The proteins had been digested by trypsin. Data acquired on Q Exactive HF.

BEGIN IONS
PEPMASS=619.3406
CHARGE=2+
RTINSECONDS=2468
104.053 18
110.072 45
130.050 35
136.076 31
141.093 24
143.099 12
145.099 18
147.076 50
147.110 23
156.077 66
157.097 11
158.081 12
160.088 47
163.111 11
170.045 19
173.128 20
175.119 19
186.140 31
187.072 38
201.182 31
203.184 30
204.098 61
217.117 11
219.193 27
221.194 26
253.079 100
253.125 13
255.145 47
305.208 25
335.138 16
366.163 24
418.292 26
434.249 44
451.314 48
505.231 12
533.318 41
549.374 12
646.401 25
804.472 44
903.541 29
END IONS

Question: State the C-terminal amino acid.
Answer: Glutamine (Q).

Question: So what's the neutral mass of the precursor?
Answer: 1236.667 Da, from (m/z − 1.00728) × 2.

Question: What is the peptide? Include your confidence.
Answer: (itraq8)-EVITGVMGQ
How sure: near certain

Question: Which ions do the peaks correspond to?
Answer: immonium M = 104.053; y1-17 = 130.050; y1 = 147.076; y2-17 = 187.072; y2 = 204.098; y3 = 335.138; b1 = 434.249; b2 = 533.318; b3 = 646.401; b5 = 804.472; b6 = 903.541

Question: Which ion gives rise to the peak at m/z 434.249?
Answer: The peak at m/z 434.249 is assigned to b1, which represents the first residue (E), charge 1+.

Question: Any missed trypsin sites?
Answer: Zero missed sites.